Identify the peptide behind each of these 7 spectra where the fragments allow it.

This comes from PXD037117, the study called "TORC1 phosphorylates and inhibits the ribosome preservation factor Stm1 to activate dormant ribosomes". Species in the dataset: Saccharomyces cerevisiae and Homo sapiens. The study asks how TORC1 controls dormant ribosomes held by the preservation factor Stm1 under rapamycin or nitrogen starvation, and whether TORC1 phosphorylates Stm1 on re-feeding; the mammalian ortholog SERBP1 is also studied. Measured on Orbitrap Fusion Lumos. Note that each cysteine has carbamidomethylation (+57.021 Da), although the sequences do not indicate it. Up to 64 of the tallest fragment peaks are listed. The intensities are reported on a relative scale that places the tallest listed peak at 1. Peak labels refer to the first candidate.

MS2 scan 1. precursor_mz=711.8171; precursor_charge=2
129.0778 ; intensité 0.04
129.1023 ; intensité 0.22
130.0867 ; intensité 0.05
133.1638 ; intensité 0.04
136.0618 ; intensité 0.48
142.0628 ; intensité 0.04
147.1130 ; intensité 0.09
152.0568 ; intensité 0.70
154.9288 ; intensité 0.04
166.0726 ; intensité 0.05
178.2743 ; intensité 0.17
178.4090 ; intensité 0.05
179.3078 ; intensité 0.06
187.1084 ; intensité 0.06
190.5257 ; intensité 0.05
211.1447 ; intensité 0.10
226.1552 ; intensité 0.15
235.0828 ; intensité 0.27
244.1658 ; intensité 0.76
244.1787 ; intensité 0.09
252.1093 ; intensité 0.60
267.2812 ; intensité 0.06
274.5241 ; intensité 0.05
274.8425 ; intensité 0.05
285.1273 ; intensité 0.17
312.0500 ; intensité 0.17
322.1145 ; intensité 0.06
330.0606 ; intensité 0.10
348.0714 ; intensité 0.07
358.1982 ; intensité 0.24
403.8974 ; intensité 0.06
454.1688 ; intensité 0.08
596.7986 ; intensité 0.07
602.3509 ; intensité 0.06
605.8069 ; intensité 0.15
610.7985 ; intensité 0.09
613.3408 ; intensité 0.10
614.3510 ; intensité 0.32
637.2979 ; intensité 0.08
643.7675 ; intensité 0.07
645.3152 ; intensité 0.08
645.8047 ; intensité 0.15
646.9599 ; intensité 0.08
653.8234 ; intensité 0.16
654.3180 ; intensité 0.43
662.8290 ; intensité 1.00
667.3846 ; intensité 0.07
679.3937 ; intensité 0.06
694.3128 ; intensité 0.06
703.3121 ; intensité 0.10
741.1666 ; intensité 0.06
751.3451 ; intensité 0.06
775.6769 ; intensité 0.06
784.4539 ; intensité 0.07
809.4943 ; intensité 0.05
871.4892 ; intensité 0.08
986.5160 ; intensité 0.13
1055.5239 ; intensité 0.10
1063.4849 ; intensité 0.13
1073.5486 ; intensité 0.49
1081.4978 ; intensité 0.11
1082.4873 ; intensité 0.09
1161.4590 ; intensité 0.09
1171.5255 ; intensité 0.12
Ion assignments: 147.1130: y1, 244.1658: y2, 602.3509: y6, 1171.5255: y11, 252.1093: b2, 454.1688: b4, 129.1023: y1-H2O, 130.0867: y1-NH3, 226.1552: y2-H2O, 751.3451: y7-H2O, 784.4539: y8-H3PO4, 871.4892: y9-H3PO4, 986.5160: y10-H3PO4, 1073.5486: y11-H3PO4, 605.8069: y12-H3PO4^2+, 235.0828: b2-NH3, 322.1145: b3-NH3, 1081.4978: b11-H3PO4, 1161.4590: b11-H2O, 662.8290: prec-H3PO4^2+, 211.1447: int. LP, 1082.4873: b11-H3PO4 M+1
Peptide call: NHSDSIS(+79.97)ASSLPK, 75% / NHSDS(+79.97)ISASSLPK, 15% / NHSDSISAS(+79.97)SLPK, 5%
The site of the modification is ambiguous.

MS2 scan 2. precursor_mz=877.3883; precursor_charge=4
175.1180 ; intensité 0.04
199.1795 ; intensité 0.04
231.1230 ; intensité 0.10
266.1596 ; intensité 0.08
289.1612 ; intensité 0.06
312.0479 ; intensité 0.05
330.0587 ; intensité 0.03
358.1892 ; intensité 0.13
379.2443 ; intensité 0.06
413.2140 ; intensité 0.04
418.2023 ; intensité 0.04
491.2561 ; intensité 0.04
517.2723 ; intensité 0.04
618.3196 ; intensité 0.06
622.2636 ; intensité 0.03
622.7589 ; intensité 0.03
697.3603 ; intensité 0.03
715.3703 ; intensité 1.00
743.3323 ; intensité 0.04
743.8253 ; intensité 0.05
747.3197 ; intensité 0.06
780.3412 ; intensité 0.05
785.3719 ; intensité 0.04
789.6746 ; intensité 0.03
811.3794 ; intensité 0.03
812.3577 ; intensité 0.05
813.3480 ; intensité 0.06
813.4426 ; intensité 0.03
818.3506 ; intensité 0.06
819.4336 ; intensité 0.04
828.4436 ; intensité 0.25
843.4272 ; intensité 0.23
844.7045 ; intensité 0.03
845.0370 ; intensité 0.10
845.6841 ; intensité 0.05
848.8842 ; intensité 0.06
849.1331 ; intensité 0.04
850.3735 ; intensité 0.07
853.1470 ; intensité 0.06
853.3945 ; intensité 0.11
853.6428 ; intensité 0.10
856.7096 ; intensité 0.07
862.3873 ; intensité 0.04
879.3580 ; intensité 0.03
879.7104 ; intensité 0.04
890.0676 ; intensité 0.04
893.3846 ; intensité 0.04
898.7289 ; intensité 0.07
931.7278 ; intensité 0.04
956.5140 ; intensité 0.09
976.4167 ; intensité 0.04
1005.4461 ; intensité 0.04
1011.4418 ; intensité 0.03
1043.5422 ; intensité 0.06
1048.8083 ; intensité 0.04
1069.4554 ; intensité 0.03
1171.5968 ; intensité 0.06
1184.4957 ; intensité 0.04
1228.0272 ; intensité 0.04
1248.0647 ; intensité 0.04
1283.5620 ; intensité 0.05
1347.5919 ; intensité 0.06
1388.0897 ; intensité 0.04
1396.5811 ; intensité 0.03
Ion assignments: 175.1180: y1, 289.1612: y2, 418.2023: y3, 517.2723: y4, 618.3196: y5, 715.3703: y6, 358.1892: y6^2+, 843.4272: y7, 956.5140: y8, 1043.5422: y9, 1171.5968: y10, 266.1596: b2, 379.2443: b3, 1396.5811: b23^2+, 697.3603: y6-H2O, 413.2140: y7-H2O^2+, 622.2636: b11-H3PO4^2+, 743.3323: b13-H3PO4^2+, 1283.5620: b22-H3PO4^2+, 1347.5919: b23-H3PO4^2+, 622.7589: b11-H3PO4^2+ M+1, 743.8253: b13-H3PO4^2+ M+1
Peptide call: KHIS(+79.97)TDFSDDDLEKEEHNDQSLQPTVENR, 45% / KHISTDFS(+79.97)DDDLEKEEHNDQSLQPTVENR, 35% / KHIST(+79.97)DFSDDDLEKEEHNDQSLQPTVENR, 20%
The site of the modification is ambiguous.

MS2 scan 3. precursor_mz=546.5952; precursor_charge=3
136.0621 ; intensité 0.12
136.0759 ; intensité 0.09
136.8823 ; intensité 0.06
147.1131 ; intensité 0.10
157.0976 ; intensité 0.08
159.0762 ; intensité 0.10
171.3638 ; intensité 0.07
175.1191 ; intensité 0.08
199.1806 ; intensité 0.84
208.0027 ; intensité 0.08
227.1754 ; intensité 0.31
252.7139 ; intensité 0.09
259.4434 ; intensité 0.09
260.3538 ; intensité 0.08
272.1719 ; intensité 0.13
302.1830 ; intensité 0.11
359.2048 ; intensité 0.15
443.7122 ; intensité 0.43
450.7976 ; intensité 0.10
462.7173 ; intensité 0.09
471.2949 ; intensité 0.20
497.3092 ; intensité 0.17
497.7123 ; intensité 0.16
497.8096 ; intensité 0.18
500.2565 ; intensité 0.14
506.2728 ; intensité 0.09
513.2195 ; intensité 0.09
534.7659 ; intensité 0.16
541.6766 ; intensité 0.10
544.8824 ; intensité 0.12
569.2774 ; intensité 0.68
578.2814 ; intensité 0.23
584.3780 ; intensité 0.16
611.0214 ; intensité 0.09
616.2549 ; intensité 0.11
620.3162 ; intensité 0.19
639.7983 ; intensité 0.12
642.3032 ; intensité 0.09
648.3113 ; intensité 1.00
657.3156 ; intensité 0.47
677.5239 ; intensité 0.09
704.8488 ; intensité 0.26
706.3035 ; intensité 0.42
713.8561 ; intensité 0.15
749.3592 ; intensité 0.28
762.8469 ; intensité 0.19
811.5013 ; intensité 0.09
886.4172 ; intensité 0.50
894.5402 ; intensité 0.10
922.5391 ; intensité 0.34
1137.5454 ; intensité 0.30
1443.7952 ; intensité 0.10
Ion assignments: 175.1191: y1, 359.2048: y3, 506.2728: y4, 620.3162: y5, 749.3592: y6, 886.4172: y7, 443.7122: y7^2+, 500.2565: y8^2+, 706.3035: y12^2+, 762.8469: y13^2+, 227.1754: b2, 534.7659: y9-H3PO4^2+, 578.2814: y10-H3PO4^2+, 657.3156: y12-H3PO4^2+, 713.8561: y13-H3PO4^2+, 199.1806: a2, 159.0762: int. SA
Peptide call: ILSASS(+79.97)IHENFPSR, 75% / ILSAS(+79.97)SIHENFPSR, 25%
The site of the modification is ambiguous.

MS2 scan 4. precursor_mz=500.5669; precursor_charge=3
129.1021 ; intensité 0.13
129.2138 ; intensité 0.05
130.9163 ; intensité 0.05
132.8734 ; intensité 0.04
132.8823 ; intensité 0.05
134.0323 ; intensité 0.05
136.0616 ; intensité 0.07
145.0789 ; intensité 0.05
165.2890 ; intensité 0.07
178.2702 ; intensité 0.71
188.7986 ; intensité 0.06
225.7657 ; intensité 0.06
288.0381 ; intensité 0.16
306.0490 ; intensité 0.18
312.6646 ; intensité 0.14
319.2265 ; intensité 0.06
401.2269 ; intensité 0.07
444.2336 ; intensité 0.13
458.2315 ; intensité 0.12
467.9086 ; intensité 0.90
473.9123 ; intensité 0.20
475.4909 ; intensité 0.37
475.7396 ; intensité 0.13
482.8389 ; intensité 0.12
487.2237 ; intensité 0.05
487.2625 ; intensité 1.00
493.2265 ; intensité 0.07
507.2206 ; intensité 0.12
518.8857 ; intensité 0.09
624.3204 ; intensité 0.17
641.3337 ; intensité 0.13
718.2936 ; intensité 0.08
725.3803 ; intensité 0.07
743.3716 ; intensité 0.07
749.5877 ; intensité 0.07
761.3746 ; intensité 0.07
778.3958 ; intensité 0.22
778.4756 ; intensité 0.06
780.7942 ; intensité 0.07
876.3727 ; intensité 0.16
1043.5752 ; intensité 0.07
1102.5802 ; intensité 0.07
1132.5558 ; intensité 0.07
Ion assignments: no ion series assigned
Peptide call: no confident match

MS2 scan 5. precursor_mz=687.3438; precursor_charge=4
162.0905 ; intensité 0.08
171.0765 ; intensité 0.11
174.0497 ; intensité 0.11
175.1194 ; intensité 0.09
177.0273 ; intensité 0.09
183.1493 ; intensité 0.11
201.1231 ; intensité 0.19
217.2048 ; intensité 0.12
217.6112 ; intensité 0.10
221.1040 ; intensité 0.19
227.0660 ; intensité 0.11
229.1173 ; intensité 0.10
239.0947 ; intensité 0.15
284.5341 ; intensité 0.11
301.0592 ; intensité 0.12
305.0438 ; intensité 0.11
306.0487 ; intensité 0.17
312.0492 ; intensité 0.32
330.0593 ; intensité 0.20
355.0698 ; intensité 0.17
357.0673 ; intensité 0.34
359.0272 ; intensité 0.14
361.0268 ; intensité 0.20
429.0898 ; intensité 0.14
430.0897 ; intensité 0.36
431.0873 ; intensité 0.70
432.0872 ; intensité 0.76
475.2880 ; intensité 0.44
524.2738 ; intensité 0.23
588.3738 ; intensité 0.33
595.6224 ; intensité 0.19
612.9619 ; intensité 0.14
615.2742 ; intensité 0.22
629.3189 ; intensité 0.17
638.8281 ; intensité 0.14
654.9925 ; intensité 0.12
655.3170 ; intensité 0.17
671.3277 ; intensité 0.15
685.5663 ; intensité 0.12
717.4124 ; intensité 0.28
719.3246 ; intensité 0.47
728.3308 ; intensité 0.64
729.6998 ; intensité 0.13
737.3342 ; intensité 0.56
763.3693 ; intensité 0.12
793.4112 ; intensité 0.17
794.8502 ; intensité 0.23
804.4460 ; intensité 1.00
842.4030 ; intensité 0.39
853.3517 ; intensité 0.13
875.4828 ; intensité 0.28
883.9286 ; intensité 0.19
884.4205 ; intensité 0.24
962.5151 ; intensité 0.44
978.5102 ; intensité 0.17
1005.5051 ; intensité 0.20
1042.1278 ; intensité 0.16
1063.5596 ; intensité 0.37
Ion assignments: no ion series assigned
Peptide call: unassigned

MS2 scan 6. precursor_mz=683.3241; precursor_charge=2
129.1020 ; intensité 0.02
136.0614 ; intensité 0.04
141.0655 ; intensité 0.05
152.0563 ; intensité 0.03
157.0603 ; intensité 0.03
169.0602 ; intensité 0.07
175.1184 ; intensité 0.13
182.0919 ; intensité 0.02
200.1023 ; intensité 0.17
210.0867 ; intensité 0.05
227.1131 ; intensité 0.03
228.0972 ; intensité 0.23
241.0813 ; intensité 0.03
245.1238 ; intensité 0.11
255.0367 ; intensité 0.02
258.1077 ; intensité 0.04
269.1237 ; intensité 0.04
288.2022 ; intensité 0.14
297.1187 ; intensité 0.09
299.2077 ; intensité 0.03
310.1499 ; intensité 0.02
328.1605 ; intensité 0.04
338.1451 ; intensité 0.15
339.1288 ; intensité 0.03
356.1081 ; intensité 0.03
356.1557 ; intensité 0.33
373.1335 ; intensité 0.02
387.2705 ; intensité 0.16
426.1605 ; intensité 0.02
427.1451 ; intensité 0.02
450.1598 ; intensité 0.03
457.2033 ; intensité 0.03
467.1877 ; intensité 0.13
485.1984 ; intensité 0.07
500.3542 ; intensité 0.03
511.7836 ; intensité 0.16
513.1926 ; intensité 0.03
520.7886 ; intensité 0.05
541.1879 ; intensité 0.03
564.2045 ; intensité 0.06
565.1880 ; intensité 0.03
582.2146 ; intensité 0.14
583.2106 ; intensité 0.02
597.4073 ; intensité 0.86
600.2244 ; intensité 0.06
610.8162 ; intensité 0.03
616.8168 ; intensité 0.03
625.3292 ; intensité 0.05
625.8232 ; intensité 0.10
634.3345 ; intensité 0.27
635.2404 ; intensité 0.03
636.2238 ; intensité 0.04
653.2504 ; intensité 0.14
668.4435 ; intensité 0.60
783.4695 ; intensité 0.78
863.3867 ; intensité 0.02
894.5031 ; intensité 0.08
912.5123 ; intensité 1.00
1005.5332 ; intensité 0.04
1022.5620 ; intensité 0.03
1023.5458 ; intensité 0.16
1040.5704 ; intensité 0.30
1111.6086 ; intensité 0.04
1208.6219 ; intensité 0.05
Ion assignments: 175.1184: y1, 288.2022: y2, 387.2705: y3, 500.3542: y4, 597.4073: y5, 668.4435: y6, 783.4695: y7, 912.5123: y8, 1040.5704: y9, 520.7886: y9^2+, 1111.6086: y10, 255.0367: b2, 894.5031: y8-H2O, 1022.5620: y9-H2O, 1023.5458: y9-NH3, 511.7836: y9-H2O^2+, 157.0603: b2-H3PO4, 228.0972: b3-H3PO4, 356.1557: b4-H3PO4, 485.1984: b5-H3PO4, 600.2244: b6-H3PO4, 634.3345: prec-H3PO4^2+, 200.1023: int. AQ, 258.1077: int. QE, 373.1335: int. QED
Peptide call: SS(+79.97)AQEDAPIVIR, 65% / S(+79.97)SAQEDAPIVIR, 35%
The site of the modification is ambiguous.

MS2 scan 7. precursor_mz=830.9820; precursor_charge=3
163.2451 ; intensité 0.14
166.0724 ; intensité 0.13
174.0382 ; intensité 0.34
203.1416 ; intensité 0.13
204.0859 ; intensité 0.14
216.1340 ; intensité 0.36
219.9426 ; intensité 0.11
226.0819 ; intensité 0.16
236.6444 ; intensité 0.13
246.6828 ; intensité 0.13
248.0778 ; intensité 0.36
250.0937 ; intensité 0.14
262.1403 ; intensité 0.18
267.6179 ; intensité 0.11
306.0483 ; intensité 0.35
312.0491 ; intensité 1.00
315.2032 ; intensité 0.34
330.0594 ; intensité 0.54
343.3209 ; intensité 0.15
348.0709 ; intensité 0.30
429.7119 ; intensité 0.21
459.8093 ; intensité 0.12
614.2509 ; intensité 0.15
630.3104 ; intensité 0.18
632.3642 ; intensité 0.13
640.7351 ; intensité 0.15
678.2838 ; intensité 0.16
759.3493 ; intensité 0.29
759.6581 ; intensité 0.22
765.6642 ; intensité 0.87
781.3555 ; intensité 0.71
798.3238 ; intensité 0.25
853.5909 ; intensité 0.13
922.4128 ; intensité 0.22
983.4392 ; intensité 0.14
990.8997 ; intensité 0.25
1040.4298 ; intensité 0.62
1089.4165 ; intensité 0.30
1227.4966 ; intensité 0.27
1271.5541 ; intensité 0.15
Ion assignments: no ion series assigned
Peptide call: none found